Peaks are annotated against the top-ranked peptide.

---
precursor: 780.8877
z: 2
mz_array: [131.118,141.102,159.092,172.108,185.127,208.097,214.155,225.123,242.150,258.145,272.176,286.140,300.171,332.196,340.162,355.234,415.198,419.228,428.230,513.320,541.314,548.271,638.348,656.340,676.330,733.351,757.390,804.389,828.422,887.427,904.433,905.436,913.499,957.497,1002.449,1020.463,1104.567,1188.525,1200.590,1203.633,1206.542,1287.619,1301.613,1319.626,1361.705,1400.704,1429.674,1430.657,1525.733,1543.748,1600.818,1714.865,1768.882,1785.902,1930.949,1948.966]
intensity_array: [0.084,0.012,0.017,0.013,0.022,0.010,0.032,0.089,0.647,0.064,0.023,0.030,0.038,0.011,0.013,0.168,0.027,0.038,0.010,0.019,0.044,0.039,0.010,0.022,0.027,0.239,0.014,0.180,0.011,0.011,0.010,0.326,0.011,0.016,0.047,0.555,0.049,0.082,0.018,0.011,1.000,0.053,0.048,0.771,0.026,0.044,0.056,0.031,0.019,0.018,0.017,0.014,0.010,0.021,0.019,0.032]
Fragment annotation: [(185.127, "y1"), (332.196, "y2"), (419.228, "y3"), (548.271, "y4"), (676.330, "y5"), (733.351, "y6"), (804.389, "y7"), (905.436, "y8"), (1020.463, "y9"), (1206.542, "y10"), (1319.626, "y11"), (242.150, "b2"), (355.234, "b3"), (541.314, "b4"), (656.340, "b5"), (757.390, "b6"), (828.422, "b7"), (887.427, "y8-H2O"), (1002.449, "y9-H2O"), (1188.525, "y10-H2O"), (1301.613, "y11-H2O"), (1429.674, "y12-H2O"), (1430.657, "y12-NH3"), (225.123, "b2-NH3"), (214.155, "a2"), (513.320, "a4"), (272.176, "internal IW-CO"), (300.171, "internal IW"), (415.198, "internal IWD"), (428.230, "internal QIW"), (159.092, "W immonium")]
What it could be:
1. LQIWDTAGQESFR[+10.0083], probability 99%
Modified residues: a heavy SILAC label on R13
Formula: C63[13C]6H103N15[15N]4O22
Theoretical neutral mass: 1559.7608 Da
Share of listed intensity explained: 88%
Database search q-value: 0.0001
Order taken from the database: L1-Q2

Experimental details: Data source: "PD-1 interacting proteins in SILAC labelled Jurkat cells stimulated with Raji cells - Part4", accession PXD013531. The sample was obtained from Homo sapiens. Recorded for this sample: strain: Jurkat T cells with heavy-labelled Raji B cells; material: PD-1-OST affinity-purified complexes from cell lysate; extract: Strep-Tactin affinity purification. Proteolytic enzyme: trypsin. Source instrument: Orbitrap Fusion Lumos. Multiply charged fragments may be listed at their singly charged m/z, since the data were charge-deconvoluted.